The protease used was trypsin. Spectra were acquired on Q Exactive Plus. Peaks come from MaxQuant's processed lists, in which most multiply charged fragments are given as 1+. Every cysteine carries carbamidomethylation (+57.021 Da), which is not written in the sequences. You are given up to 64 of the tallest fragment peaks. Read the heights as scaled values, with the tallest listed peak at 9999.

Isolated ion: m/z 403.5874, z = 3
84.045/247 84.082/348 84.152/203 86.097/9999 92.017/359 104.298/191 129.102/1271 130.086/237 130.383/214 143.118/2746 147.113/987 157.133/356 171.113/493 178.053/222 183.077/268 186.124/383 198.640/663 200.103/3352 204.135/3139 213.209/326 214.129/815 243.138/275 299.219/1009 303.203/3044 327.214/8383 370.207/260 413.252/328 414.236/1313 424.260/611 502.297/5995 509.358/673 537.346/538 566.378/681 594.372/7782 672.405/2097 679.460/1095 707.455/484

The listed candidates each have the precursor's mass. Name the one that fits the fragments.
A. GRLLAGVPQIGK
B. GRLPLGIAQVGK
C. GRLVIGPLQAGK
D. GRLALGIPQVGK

B
Matched b and y ions stand at 4 for A, 10 for B, 4 for C and 5 for D.

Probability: 0.99
Peaks accounted for: immonium L/I at 86.097, b_3+ at 327.214, b_6+ at 594.372, y_5+ at 502.297, internal AQ at 200.103, y_2+ at 204.135, y_3+ at 303.203, internal LG-CO at 143.118, y_7+ at 672.405, y_4-NH3+ at 414.236, y_1-H2O+ at 129.102, a_7+ at 679.460, a_3+ at 299.219, y_1+ at 147.113, b_2+ at 214.129, a_6+ at 566.378, a_5+ at 509.358, b_5+ at 537.346, internal LG at 171.113, b_7+ at 707.455, y_2-H2O+ at 186.124, immonium K-NH3 at 84.082, y_4-H2O+ at 413.252, y_5-NH3++ at 243.138, internal GIAQ at 370.207, immonium Q-NH3 at 84.045, y_1-NH3+ at 130.086